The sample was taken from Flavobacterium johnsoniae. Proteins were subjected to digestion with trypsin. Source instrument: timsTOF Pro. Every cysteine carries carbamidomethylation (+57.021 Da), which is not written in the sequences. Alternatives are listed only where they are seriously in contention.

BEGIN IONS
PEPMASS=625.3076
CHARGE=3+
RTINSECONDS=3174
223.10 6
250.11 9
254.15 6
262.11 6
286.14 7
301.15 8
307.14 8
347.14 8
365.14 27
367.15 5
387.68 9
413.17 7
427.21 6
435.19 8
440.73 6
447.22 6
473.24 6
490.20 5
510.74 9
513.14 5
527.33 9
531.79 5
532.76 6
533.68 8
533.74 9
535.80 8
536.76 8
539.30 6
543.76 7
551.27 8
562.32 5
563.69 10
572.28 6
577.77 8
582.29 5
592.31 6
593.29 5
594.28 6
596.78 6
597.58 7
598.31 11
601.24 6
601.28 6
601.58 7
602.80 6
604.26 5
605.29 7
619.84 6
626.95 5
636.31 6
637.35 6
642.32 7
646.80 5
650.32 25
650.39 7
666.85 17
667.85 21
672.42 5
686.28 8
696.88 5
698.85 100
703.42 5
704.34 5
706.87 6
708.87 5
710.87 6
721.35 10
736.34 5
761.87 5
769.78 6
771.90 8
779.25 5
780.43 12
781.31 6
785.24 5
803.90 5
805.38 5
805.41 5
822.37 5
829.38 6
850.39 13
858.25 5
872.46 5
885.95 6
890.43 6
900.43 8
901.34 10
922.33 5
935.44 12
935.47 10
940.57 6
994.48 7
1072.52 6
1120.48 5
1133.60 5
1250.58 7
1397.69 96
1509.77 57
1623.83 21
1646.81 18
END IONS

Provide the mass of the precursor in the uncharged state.
Multiplying (m/z − 1.00728) by 3 gives a neutral mass of 1872.901 Da.

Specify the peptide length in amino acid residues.
Its length is 17 residues.

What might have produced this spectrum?
* SYNLPVGAHLM(+15.99)VENGEK [high]

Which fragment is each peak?
y_4 = 447.22; y_7 = 822.37; y_8 = 935.44; y_9 = 1072.52; y_9++ = 536.76; y_10++ = 572.28; y_12++ = 650.32; y_13++ = 698.85; y_14 = 1509.77; y_15 = 1623.83; b_3 = 365.14; y_13-CH4SO++ = 666.85; y_15-NH3++ = 803.90; b_3-H2O = 347.14; internal-PVG = 254.15; internal-M(+15.99)VEN = 490.20

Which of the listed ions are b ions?
b3.

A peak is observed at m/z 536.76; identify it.
The peak at m/z 536.76 is assigned to y_9++, which represents the last 9 residues (HLMVENGEK), charge 2+.

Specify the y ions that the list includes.
y4, y7, y8, y9, y10, y12, y13, y14 and y15.

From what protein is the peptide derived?
DNA-directed RNA polymerase subunit beta' (rpoC, A5FIJ4), residues 1105 to 1121.